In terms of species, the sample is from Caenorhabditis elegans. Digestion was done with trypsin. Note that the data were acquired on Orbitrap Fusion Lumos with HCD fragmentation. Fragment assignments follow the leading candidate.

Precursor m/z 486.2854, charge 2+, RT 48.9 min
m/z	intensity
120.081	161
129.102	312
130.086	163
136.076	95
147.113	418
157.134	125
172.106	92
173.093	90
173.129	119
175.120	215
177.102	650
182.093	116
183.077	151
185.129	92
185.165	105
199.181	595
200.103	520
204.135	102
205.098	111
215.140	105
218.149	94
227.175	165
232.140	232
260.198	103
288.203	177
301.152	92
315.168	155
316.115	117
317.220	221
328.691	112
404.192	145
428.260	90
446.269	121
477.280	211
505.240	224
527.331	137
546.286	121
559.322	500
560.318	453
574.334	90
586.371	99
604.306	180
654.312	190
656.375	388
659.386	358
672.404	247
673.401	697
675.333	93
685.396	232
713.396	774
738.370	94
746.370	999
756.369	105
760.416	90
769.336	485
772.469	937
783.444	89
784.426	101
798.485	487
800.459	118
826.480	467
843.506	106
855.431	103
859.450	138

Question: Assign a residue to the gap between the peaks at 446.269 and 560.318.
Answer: The spacing comes out at 114.049. That corresponds to asparagine (N), residue mass 114.043.

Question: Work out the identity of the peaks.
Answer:
172.106  a2
175.120  y1
182.093  b2-H2O
183.077  b2-NH3
200.103  b2
288.203  y2
301.152  internal-VNS
428.260  y4-H2O
446.269  y4
477.280  prec-H2O²⁺
560.318  y5
659.386  y6
772.469  y7
826.480  y8-NH3
843.506  y8

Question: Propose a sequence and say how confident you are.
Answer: QAIVNSAIR (very high, 99%)

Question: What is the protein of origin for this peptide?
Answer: Serine/arginine repetitive matrix protein 2-like (CELE_F49C12.15, G5EEX7), residues 70 to 78.

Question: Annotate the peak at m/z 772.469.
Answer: Peak at m/z 772.469, assigned y7: the last 7 residues (IVNSAIR), charge 1+.

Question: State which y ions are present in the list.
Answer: y1, y2, y4, y5, y6, y7 and y8.